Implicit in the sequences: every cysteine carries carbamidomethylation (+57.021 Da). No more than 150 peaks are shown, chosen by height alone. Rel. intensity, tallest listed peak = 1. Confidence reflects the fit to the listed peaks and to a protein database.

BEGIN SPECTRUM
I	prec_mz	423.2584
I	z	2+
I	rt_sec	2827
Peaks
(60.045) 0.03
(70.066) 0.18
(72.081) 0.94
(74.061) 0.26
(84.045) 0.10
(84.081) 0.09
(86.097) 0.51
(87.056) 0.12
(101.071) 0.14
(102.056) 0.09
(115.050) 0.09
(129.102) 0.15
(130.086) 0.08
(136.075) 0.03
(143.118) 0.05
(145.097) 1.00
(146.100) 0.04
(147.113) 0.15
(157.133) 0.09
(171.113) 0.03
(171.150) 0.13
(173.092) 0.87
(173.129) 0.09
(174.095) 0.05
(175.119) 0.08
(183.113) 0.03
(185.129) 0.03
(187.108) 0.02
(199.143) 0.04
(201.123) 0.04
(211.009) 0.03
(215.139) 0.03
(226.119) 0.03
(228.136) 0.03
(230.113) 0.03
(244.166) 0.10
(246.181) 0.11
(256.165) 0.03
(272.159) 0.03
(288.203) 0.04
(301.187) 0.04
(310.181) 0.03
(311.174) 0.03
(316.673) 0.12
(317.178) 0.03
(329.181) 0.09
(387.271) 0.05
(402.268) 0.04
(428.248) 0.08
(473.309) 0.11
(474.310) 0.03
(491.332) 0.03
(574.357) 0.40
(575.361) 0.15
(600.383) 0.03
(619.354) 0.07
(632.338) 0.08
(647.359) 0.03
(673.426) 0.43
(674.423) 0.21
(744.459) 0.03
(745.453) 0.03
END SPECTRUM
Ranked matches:
1. TAVTAGVVK (prob. 99%)
Elemental formula: C37H68N10O12
Precursor error: +0.5 ppm
Bonds covered: 7 of 8
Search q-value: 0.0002
Measured neutral mass: 844.502 Da
Residues the ladder does not order: G6-V7
Assignments: 145.097 a2, 72.081 immonium V, 173.092 b2, 673.426 y7, 574.357 y6, 74.061 a1, 674.423 y7 isotope, 129.102 y1-H2O, 147.113 y1, 575.361 y6 isotope, 171.150 int VV-CO, 246.181 y2, 473.309 y5, 244.166 a3, 329.181 int VTAG, 84.081 immonium K-NH3, 173.129 int VT-CO, 130.086 y1-NH3, 174.095 b2 isotope, 143.118 int AV-CO, 201.123 int VT, 199.143 int VV, 402.268 y4, 146.100 a2 isotope, 272.159 b3, 230.113 int TAG, 228.136 int AGV, 171.113 int AV, 744.459 y8, 183.113 int VT-H2O, 256.165 int GVV, 474.310 y5 isotope

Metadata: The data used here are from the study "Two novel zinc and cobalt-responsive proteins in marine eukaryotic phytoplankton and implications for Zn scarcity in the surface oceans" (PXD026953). Sample conditions: organism: Thalassiosira pseudonana; strain: CCMP1335; material: whole cells; treatment: zinc added (no cobalt); time: log phase; medium: EDTA-buffered trace metal seawater medium. Enzyme used for proteolysis: trypsin. The mass spectrometer used for acquisition was Q Exactive.